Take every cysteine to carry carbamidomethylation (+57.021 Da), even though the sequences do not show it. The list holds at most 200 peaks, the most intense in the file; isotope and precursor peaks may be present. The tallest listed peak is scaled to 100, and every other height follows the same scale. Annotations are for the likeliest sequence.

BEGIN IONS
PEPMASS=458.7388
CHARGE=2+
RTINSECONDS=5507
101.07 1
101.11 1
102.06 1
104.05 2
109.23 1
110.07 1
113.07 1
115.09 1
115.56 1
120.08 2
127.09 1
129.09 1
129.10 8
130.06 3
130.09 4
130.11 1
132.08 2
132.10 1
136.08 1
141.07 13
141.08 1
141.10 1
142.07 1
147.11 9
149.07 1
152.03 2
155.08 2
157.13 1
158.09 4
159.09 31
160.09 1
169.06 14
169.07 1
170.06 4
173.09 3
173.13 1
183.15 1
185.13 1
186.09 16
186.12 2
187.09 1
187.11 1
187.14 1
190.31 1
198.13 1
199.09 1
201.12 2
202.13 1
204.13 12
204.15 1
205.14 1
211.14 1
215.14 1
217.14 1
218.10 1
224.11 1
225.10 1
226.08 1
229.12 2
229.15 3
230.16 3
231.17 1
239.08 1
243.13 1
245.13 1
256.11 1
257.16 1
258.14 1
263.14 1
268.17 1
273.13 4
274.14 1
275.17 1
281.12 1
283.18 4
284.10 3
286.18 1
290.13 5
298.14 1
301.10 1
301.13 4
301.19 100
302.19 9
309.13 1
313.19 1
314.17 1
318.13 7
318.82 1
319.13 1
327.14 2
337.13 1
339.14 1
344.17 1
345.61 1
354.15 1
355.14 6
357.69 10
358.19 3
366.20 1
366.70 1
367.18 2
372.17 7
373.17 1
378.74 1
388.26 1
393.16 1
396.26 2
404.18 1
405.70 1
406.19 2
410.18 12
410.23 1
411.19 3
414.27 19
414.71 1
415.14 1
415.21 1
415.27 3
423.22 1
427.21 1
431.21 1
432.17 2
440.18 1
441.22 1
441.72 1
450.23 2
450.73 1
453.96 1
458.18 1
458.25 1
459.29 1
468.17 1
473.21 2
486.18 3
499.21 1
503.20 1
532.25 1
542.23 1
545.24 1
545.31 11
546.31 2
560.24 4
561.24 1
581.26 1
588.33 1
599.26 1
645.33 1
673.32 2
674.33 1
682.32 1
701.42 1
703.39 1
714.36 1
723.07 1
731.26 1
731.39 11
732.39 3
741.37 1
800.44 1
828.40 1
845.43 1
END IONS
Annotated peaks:
y1 +K	147.11
y2 +G	204.13
y3 +P	301.19
y4 +I	414.27
y5 +M	545.31
y6 +W	731.39
y6++	366.20
y7 +N	845.43
y7++	423.22
b2 +AN	186.09
b3 +W	372.17
b4 +M	503.20
y1-H2O	129.10
y1-NH3	130.09
y2-H2O	186.12
y2-NH3	187.11
y3-H2O	283.18
y4-H2O	396.26
y6-NH3	714.36
y6-NH3++	357.69
y7-NH3++	414.71
b2-NH3	169.06
b3-H2O	354.15
b3-NH3	355.14
b4-NH3	486.18
b5-NH3	599.26
a2	158.09
a3	344.17
p-NH3++	450.23
PG-CO internal	127.09
PG internal	155.08
IP-CO internal	183.15
IP internal	211.14
MI-CO internal	217.14
MI internal	245.13
IPG internal	268.17
NW-CO internal	273.13
WM-CO internal	290.13
NW internal	301.13
WM internal	318.13
WMI internal	431.21
NWM internal	432.17
Imm-K	101.11
Imm-M	104.05
Imm-W	159.09
y1-H2O isotope	130.11
Imm-W isotope	160.09
y2 isotope	205.14
NW-CO internal isotope	274.14
y3 isotope	302.19
WM internal isotope	319.13
y6-NH3++ isotope	358.19
y6++ isotope	366.70
b3 isotope	373.17
p-NH3++ isotope	450.73
y5 isotope	546.31
y6 isotope	732.39
Candidate sequences:
#1 ANWMIPGK | 99%
PTMs: none
Molecular formula: C42H65N11O10S
Precursor mass error: -0.7 ppm
Explained intensity: 72%
Cleavages seen: 7 of 7
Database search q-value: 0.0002
Termini: one end was not made by the enzyme
Order not shown by the fragments: none

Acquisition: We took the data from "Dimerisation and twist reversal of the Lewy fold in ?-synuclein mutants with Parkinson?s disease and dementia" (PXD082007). Derived from Homo sapiens. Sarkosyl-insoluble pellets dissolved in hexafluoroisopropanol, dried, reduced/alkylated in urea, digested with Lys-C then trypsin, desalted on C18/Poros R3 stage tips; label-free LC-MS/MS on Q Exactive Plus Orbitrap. Sample conditions: material: brain; extract: sarkosyl-insoluble fraction; method: label-free LC-MS/MS, Q Exactive Plus. Enzyme used for proteolysis: trypsin. Fragmentation was done with HCD.